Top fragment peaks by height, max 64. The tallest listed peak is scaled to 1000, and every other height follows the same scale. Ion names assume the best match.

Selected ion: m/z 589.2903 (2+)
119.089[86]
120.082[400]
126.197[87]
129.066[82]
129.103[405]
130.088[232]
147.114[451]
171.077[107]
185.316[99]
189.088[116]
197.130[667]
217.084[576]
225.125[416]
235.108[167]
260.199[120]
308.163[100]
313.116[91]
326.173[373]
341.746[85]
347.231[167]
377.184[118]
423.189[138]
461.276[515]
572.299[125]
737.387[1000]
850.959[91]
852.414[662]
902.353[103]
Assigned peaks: y1 (147.114) | y2 (260.199) | y3 (347.231) | y4 (461.276) | y6 (737.387) | y7 (852.414) | b2 (225.125) | b3 (326.173) | y1-H2O (129.103) | y1-NH3 (130.088) | b3-H2O (308.163) | b4-H2O (423.189) | a2 (197.130) | internal TD-CO (189.088) | internal TD (217.084) | imm(F) (120.082)
Peptide call: (pyro)-QLTDFENSLK
Probability: 99%
Elemental formula: C52H80N12O19
Bond coverage: 7 of 9
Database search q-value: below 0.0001
Protein: Uncharacterized protein YhgE (yhgE, P32399)
Residues whose order the peaks leave open: Q1-L2, F5-E6

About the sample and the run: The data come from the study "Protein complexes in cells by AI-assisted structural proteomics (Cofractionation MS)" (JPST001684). Species: Bacillus subtilis subsp. subtilis str. 168. Protein cleavage by trypsin. MS/MS acquired on Q Exactive.